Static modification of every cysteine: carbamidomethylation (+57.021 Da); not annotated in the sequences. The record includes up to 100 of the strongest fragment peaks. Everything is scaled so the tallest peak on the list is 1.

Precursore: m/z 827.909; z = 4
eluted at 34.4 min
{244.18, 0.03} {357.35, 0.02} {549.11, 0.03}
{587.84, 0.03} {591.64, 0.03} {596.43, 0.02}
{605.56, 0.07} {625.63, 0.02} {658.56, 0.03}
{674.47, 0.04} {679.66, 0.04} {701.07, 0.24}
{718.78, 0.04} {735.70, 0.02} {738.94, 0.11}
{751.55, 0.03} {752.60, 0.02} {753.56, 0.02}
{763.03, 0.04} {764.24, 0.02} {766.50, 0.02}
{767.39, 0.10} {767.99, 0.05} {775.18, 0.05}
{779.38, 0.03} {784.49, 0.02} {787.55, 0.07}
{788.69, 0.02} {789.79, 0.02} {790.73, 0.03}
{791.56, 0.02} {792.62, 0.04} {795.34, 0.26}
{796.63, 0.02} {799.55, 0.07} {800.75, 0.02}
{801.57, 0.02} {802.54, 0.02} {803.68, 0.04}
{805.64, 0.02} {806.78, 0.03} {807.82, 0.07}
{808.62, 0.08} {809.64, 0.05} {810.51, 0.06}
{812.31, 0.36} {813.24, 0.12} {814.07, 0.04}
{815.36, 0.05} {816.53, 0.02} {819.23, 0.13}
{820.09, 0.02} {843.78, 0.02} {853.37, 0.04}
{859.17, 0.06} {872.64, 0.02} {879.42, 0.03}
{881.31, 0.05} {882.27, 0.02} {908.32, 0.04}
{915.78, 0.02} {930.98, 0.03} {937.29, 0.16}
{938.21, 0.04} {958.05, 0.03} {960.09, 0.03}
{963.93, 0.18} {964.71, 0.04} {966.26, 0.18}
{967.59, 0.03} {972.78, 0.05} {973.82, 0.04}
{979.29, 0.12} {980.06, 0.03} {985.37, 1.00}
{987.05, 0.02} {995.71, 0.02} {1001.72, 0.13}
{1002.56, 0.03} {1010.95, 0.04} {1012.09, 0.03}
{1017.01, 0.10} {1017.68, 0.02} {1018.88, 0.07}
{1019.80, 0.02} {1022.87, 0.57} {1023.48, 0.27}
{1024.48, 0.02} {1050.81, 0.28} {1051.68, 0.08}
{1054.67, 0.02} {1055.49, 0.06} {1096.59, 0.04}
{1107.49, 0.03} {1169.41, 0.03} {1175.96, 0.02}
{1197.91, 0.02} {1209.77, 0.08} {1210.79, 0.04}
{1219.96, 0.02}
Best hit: DQLGSSFHSHLPELHM(+15.99)FQTQGKIGNQVEK (prob. 99%)
Modified residues: oxidation on M16; Intensity explained: 32%; Bond coverage: 8 of 28; Precursor neutral mass: 3307.607 Da; Stretches of unproven order: D1-Q2, L3-G4, S5-L11, E13-H15, F17-K22, G24-K29
Fragment annotation:
- y6, 674.47
- y7 +I, 787.55
- y13++, 738.94
- y14++ +M(+15.99), 812.31
- y17++ +ELH, 1001.72
- y18++ +P, 1050.81
- y18+++, 701.07
- y25+++, 966.26
- y27+++ +LG, 1022.87
- b2 +DQ, 244.18
- b11, 1209.77
- y16++ or y24+++, 937.29
- y7 13C, 788.69
- b11 13C, 1210.79

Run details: The sample: run type: standard; material: synthetic tryptic peptide pool. Mass spectrometer Orbitrap Fusion ETD, fragmentation CID. Fragment m/z values are accurate only to about 0.5. Material: synthetic peptides.